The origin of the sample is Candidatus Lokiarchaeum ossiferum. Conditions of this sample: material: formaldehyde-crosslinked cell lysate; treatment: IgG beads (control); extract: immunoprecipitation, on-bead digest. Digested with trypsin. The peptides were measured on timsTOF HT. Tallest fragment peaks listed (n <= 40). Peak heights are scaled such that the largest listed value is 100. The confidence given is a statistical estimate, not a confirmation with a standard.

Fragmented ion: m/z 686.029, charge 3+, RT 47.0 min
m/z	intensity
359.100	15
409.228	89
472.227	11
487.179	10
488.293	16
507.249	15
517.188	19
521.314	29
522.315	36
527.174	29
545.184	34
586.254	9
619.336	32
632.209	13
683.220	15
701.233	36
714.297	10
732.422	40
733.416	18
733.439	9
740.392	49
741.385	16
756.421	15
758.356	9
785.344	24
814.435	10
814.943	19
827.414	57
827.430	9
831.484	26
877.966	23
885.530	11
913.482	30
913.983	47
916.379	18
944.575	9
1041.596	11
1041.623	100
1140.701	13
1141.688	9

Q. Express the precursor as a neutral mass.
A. Subtract 1.00728 from the m/z and multiply the result by 3: 2055.065 Da.

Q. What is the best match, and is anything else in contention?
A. VMAGADGNAEVPLVLMANKR
How sure: almost certain
Alternatives: none found

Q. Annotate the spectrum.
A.
y4 488.293
y9²⁺ 521.314
y5 619.336
y6 732.422
y14²⁺ 756.421
y7 831.484
y17²⁺ 877.966
y18²⁺ 913.482
y18²⁺ iso1 913.983
b10 916.379
y8 944.575
y9 1041.623
y10 1140.701